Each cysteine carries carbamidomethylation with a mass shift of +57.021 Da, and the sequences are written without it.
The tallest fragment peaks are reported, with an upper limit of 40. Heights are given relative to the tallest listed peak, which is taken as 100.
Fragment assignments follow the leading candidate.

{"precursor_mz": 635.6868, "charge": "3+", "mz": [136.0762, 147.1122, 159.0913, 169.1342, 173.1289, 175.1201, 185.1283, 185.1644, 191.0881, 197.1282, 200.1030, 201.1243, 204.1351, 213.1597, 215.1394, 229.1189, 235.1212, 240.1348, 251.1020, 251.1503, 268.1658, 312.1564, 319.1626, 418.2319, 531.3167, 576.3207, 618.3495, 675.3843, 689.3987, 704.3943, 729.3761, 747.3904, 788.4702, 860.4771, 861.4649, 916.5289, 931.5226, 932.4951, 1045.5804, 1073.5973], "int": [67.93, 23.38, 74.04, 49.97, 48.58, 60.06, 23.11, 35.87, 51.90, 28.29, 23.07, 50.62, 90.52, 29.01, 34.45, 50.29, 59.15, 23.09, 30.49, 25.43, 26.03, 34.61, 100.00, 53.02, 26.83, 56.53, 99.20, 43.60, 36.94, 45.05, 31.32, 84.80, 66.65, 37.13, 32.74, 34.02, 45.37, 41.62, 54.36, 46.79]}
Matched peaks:
y1 +K	147.11
y2 +G	204.14
y3 +D	319.16
y4 +V	418.23
y5 +L	531.32
y6 +S	618.35
y7 +E	747.39
y8 +L	860.48
y9 +A	931.52
b2 +ID	229.12
b5 +LPH	576.32
b6 +L	689.40
b7 +V	788.47
b9 +WA	1045.58
y7-H2O	729.38
a2	201.12
int(AL)	185.13
int(LV-CO)	185.16
int(LV)	213.16
int(PH)	235.12
int(HL)	251.15
int(PHLVWA)	704.39
imm W	159.09
Interpretation: IDLPHLVWALESLVDGK
Estimated confidence: 99%
Molecular formula: C89H141N21O25
Theoretical neutral mass: 1904.0407 Da
Error: -1.1 ppm
Intensity explained: 64%
Neutral mass: 1904.039 Da

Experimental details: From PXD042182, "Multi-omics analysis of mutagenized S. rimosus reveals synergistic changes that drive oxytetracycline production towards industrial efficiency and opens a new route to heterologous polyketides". The sample comes from Streptomyces rimosus subsp. rimosus. Sample details: material: cells. enzyme=trypsin. The spectra were recorded on Q Exactive HF. Fragments with a clear isotope pattern were recalculated as singly charged ions.